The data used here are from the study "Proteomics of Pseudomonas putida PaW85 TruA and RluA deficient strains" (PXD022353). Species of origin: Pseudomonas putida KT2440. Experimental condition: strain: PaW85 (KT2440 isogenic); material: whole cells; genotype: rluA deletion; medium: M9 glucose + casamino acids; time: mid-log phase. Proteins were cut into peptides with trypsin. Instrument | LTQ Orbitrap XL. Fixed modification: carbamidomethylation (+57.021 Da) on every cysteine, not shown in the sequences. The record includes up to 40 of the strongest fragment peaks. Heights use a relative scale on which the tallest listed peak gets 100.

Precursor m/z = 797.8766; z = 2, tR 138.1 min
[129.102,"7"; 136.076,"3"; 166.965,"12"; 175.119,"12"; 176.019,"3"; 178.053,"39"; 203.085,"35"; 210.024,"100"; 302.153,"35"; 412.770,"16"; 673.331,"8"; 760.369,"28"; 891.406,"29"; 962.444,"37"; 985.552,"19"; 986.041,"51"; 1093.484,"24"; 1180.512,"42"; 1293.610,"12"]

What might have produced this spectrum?
MAVLSMAMSGQNAQR - 0.99

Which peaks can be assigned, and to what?
175.12 -> y1 | 203.09 -> b2 | 302.15 -> b3 | 673.33 -> y6 | 760.37 -> y7 | 891.41 -> y8 | 962.44 -> y9 | 1093.48 -> y10 | 1180.51 -> y11 | 1293.61 -> y12

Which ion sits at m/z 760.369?
The ion y7 gives the peak at m/z 760.369; it corresponds to the last 7 residues (SGQNAQR), charge 1+.